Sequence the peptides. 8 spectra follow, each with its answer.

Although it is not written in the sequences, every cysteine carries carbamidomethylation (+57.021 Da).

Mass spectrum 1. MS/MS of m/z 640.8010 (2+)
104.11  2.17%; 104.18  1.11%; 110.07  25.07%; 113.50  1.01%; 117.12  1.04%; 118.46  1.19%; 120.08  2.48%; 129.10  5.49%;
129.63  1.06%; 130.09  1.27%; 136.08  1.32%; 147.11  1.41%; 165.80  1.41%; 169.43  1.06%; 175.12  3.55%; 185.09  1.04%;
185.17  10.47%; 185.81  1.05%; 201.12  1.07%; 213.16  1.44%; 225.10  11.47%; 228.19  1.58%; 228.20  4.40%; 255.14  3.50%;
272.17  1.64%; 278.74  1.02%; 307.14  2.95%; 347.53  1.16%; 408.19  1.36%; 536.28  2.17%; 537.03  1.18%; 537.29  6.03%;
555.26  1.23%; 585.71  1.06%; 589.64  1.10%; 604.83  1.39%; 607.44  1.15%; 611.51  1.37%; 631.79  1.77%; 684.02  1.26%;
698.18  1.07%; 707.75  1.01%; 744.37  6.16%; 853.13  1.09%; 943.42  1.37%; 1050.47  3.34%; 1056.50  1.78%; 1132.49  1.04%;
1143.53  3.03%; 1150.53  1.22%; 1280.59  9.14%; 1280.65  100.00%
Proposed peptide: HSLASTEFTCK (prob. 0.99)
Calculated mass: 1279.5867 Da
Backbone bonds with an ion: 7 of 10
What each peak is: 147.11 y1, 307.14 y2, 408.19 y3, 555.26 y4, 943.42 y8, 1056.50 y9, 1143.53 y10, 225.10 b2, 129.10 y1-H2O, 130.09 y1-NH3, 631.79 p-H2O^2+, 1280.59 p, 110.07 immonium H, 120.08 immonium F

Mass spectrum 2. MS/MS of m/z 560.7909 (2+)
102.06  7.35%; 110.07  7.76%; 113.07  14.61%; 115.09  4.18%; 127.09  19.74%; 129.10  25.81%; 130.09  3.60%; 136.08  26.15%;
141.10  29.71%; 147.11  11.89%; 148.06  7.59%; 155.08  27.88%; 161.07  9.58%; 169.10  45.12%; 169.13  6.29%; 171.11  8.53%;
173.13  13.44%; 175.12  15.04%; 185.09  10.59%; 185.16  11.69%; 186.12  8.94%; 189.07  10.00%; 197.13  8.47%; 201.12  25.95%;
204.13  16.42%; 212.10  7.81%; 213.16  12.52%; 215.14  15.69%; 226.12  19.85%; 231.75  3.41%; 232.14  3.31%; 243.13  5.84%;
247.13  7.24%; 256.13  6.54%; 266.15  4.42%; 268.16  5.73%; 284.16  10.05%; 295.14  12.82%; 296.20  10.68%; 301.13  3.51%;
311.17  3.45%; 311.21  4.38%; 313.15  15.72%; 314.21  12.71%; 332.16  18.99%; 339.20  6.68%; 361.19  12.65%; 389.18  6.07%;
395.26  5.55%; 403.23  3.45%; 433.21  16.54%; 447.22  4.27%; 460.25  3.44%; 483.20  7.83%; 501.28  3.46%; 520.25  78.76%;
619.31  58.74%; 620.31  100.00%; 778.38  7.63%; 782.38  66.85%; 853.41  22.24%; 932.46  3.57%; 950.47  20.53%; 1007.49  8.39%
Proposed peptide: IGPAYVSGGGSR (prob. 0.99)
Calculated mass: 1119.5673 Da
Backbone bonds with an ion: 8 of 11
What each peak is: 175.12 y1, 433.21 y5, 520.25 y6, 619.31 y7, 782.38 y8, 853.41 y9, 950.47 y10, 1007.49 y11, 171.11 b2, 268.16 b3, 339.20 b4, 932.46 y10-H2O, 311.21 a4, 226.12 int GPA, 332.16 int PAY, 389.18 int GPAY, 136.08 immonium Y

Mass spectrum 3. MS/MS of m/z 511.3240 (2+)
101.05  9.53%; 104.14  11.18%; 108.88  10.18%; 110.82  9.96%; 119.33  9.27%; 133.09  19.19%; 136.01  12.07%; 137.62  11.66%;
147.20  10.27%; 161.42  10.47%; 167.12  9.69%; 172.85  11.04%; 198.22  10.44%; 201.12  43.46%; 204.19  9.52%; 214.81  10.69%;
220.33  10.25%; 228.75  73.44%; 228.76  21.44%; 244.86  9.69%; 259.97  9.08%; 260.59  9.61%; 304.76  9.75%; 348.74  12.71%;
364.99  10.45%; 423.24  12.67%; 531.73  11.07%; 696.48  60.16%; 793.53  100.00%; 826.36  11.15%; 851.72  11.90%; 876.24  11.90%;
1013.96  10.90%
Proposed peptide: DLPPVLLVR (prob. 0.90)
Calculated mass: 1020.6332 Da
Backbone bonds with an ion: 2 of 8
What each peak is: 696.48 y6, 348.74 y6^2+, 793.53 y7, 201.12 a2

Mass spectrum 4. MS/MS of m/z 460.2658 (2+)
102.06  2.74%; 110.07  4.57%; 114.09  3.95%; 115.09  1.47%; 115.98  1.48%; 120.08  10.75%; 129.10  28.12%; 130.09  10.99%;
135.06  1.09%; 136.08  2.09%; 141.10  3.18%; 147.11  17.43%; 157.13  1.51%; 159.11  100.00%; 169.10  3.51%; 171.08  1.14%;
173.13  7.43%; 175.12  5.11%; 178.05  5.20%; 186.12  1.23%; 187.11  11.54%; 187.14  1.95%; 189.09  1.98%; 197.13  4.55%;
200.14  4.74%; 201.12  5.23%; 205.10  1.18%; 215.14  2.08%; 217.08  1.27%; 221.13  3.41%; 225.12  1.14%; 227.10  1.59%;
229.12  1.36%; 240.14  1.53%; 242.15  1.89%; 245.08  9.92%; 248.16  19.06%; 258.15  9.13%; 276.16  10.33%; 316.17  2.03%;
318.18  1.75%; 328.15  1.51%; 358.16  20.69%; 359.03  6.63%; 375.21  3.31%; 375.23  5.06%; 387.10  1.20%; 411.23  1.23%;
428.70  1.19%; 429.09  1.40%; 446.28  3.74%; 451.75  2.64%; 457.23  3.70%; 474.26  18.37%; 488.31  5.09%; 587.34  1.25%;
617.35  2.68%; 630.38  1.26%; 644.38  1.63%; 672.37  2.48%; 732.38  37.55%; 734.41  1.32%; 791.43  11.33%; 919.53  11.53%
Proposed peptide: KGFLPETK (prob. 0.99)
Calculated mass: 918.5175 Da
Backbone bonds with an ion: 6 of 7
What each peak is: 147.11 y1, 248.16 y2, 474.26 y4, 587.34 y5, 734.41 y6, 791.43 y7, 186.12 b2, 446.28 b4, 672.37 b6, 129.10 y1-H2O, 130.09 y1-NH3, 457.23 y4-NH3, 229.12 y4-NH3^2+, 169.10 b2-NH3, 316.17 b3-NH3, 644.38 a6, 451.75 p-NH3^2+, 919.53 p, 318.18 int GFL, 328.15 int PET, 102.06 immonium E, 120.08 immonium F

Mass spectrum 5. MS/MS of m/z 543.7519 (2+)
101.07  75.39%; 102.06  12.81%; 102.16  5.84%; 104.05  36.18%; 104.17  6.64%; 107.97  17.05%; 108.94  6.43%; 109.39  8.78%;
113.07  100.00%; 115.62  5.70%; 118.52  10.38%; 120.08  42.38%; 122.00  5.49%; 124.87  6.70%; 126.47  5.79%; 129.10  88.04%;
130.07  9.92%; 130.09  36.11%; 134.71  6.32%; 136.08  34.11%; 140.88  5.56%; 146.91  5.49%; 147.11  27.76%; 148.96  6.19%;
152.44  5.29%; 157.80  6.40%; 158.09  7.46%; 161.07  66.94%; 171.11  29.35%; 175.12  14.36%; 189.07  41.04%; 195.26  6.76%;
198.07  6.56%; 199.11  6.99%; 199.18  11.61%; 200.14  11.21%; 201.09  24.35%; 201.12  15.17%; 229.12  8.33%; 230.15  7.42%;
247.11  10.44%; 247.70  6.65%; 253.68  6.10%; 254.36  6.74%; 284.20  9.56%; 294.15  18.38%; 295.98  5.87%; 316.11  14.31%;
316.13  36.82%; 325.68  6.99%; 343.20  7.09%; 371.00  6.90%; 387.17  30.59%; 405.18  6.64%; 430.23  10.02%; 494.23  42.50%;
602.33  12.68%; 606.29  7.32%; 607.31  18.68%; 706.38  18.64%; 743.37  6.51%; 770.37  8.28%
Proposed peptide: GMQYLAEM(ox)K (prob. 0.99)
Calculated mass: 1085.4886 Da
Backbone bonds with an ion: 6 of 8
What each peak is: 147.11 y1, 294.15 y2, 494.23 y4, 607.31 y5, 770.37 y6, 189.07 b2, 129.10 y1-H2O, 130.09 y1-NH3, 230.15 y2-CH4SO, 405.18 y3-H2O, 430.23 y4-CH4SO, 706.38 y6-CH4SO, 161.07 a2, 101.07 immonium Q, 102.06 immonium E, 104.05 immonium M, 136.08 immonium Y

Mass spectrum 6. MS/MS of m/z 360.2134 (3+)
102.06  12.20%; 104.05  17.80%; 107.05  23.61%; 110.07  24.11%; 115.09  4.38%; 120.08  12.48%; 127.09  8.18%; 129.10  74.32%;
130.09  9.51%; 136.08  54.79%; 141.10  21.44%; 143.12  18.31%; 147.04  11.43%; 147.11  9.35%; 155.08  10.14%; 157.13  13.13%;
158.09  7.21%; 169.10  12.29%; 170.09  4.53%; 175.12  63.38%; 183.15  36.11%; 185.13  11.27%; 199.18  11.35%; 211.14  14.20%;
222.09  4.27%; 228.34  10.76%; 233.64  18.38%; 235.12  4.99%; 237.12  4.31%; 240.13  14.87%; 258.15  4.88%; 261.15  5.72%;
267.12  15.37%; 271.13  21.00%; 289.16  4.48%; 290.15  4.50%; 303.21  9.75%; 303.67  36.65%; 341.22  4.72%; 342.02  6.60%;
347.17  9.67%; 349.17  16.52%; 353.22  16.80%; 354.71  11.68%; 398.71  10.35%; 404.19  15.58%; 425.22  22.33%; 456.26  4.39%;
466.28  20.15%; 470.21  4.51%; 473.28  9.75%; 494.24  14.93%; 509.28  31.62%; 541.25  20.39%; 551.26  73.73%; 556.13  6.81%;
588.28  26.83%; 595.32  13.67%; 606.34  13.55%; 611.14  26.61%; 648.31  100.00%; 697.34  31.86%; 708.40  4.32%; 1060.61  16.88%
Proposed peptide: EKIIEYKR (prob. 0.99)
Calculated mass: 1077.6182 Da
Backbone bonds with an ion: 6 of 7
What each peak is: 175.12 y1, 303.21 y2, 466.28 y3, 233.64 y3^2+, 595.32 y4, 708.40 y5, 354.71 y5^2+, 258.15 b2, 158.09 y1-NH3, 289.16 y4-H2O^2+, 240.13 b2-H2O, 353.22 b3-H2O, 102.06 a1, 136.08 immonium Y

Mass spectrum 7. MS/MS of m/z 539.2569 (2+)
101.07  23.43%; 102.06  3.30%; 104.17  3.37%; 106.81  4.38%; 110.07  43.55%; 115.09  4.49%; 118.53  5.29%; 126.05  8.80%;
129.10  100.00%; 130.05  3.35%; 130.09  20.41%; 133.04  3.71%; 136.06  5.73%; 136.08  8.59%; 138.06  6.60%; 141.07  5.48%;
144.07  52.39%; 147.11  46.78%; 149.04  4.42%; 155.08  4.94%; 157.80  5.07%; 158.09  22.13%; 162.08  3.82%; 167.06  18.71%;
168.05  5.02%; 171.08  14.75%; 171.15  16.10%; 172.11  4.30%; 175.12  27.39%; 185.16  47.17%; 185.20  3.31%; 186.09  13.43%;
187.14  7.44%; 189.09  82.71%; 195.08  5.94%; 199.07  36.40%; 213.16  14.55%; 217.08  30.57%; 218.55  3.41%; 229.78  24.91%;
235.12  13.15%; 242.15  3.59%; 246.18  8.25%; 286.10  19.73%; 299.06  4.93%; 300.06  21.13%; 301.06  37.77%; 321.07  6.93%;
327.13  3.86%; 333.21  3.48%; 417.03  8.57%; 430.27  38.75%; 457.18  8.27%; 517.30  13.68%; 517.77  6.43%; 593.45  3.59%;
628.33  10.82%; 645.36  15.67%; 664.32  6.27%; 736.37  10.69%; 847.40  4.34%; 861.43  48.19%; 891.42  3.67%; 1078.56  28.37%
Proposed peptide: DTSEQSPSVK (prob. 0.99)
Calculated mass: 1076.4986 Da
Backbone bonds with an ion: 7 of 9
What each peak is: 147.11 y1, 246.18 y2, 333.21 y3, 430.27 y4, 517.30 y5, 645.36 y6, 861.43 y8, 217.08 b2, 129.10 y1-H2O, 130.09 y1-NH3, 628.33 y6-NH3, 199.07 b2-H2O, 286.10 b3-H2O, 189.09 a2, 101.07 immonium Q, 102.06 immonium E

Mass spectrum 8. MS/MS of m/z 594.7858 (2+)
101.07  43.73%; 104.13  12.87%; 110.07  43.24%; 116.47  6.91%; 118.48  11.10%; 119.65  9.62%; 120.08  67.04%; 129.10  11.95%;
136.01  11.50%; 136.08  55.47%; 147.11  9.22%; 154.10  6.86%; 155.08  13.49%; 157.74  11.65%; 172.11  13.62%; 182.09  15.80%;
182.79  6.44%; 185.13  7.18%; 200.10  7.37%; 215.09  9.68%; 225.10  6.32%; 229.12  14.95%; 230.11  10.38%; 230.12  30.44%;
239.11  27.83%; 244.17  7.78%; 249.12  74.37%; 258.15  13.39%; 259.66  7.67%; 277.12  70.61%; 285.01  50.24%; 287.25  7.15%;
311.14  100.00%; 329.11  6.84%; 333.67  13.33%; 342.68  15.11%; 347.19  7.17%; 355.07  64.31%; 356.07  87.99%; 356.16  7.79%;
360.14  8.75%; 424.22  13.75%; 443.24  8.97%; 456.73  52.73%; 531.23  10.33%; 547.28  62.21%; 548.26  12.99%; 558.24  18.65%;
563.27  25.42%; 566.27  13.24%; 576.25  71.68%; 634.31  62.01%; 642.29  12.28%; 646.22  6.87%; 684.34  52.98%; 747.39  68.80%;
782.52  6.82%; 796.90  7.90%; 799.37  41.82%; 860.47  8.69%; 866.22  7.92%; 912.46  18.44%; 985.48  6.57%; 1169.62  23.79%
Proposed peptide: FELDHSSPTR (prob. 0.90)
Calculated mass: 1187.5571 Da
Backbone bonds with an ion: 4 of 9
What each peak is: 547.28 y5, 684.34 y6, 342.68 y6^2+, 799.37 y7, 912.46 y8, 456.73 y8^2+, 277.12 b2, 642.29 b5, 333.67 y6-H2O^2+, 356.16 b6-H2O^2+, 249.12 a2, 110.07 immonium H, 120.08 immonium F

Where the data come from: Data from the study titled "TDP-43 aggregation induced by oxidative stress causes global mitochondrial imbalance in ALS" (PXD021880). The sample derives from Mus musculus. Peptides were produced with trypsin as the protease. The peptides were measured on Q Exactive HF. The software merged each recognised isotope cluster into one peak at charge 1.